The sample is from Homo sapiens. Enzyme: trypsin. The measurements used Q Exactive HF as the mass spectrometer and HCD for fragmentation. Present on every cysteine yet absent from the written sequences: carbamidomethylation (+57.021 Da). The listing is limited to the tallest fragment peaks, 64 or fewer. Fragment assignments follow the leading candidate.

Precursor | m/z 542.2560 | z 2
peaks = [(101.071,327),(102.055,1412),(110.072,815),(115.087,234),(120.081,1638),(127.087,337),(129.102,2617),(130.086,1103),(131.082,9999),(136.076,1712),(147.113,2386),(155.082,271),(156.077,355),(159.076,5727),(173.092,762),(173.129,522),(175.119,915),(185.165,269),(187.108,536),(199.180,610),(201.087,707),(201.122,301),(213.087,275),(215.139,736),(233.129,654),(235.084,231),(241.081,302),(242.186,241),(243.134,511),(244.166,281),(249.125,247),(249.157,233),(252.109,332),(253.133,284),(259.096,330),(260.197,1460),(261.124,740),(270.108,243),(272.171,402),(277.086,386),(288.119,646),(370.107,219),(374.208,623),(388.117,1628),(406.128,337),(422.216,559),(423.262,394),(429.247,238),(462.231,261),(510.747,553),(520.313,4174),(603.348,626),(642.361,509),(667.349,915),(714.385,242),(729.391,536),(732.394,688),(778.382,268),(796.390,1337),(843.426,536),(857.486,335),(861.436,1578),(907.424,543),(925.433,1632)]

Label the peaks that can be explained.
102.055 imm. E | 129.102 y1-H2O | 130.086 y1-NH3 | 131.082 a2 | 136.076 imm. Y | 147.113 y1 | 159.076 b2 | 173.092 internal-AE-CO | 201.087 internal-AE | 233.129 internal-PY-CO | 242.186 y2-H2O | 260.197 y2 | 261.124 internal-PY | 270.108 b3-H2O | 277.086 internal-EM[Oxidation] | 288.119 b3 | 374.208 internal-PYL | 388.117 internal-EEM[Oxidation]-H2O | 406.128 internal-EEM[Oxidation] | 423.262 y3 | 520.313 y4 | 603.348 y5-CH4SO | 667.349 y5 | 732.394 y6-CH4SO | 778.382 y6-H2O | 796.390 y6 | 861.436 y7-CH4SO | 907.424 y7-H2O | 925.433 y7

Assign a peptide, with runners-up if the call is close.
  SAEEM[Oxidation]PYLK (confident, 99%)

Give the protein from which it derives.
6-phosphofructo-2-kinase/fructose-2,6-bisphosphatase 3 (PFKFB3, Q16875), residues 403 to 411.